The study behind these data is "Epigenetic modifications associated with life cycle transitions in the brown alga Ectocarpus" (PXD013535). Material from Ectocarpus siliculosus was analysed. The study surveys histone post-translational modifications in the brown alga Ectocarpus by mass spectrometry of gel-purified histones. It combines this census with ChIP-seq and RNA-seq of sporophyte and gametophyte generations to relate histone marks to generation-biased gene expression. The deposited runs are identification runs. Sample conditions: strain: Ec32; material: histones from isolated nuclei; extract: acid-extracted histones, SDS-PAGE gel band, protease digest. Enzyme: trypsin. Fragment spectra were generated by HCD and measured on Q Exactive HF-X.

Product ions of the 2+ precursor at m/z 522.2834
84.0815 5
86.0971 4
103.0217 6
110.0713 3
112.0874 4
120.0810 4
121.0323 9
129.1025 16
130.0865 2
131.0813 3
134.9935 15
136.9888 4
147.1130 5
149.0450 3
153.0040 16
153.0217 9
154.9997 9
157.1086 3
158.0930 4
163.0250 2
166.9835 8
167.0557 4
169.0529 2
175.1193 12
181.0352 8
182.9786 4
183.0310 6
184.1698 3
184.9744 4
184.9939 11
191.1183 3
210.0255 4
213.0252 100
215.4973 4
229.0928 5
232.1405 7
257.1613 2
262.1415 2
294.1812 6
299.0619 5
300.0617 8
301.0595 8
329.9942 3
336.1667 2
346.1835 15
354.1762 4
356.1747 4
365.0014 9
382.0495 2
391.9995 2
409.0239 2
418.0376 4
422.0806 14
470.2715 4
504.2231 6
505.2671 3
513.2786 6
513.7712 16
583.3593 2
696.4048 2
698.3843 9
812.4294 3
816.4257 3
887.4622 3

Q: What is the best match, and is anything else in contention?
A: RAIELN(+0.98)NGR
ID confidence: secure, 99%

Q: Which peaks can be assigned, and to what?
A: 86.10: L/I immonium, 112.09: R-NH3 immonium, 157.11: y1-H2O, 158.09: y1-NH3, 175.12: y1, 232.14: y2, 346.18: y3, 470.27: b4, 513.28: prec-H2O^2+, 513.77: prec-NH3^2+, 583.36: b5, 698.38: b6, 812.43: b7, 816.43: y7, 887.46: y8

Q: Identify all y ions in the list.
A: y1, y2, y3, y7 and y8.

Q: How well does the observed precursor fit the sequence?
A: The theoretical value, m/z 522.2833, yields a relative error of +0.3 ppm.